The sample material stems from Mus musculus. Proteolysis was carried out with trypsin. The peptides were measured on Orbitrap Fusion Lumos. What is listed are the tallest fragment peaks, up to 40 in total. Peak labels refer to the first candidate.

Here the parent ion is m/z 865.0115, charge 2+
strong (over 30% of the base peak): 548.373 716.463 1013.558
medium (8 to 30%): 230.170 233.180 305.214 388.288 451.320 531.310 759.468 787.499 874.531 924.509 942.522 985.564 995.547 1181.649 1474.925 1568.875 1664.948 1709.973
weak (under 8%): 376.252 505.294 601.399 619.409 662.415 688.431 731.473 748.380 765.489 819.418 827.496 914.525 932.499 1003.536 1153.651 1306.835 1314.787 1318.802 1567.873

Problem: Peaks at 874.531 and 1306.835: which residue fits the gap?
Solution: The difference is 432.304, which corresponds to lysine (K) with a TMTpro tag, residue mass 432.302.

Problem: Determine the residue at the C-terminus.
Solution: The residue is lysine (K).

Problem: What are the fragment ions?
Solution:
  305.21 tag ion
  451.32 y1
  548.37 y2
  601.40 y3-H2O
  619.41 y3
  662.42 internal AK[+304.2071]SA
  688.43 internal PAK[+304.2071]S
  716.46 y4
  759.47 internal PAK[+304.2071]SA
  787.50 y5
  874.53 y6
  914.53 a6
  924.51 b6-H2O
  942.52 b6
  985.56 a7
  995.55 b7-H2O
  1013.56 b7
  1153.65 a9
  1181.65 b9
  1306.84 y7
  1474.93 y9

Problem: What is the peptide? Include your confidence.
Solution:
1) [+42.0106]-PDPAK[+304.2071]SAPAPK[+304.2071] (confidence 99%)

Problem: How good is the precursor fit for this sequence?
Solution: The calculated value is m/z 865.0106, and the resulting error is +1.0 ppm.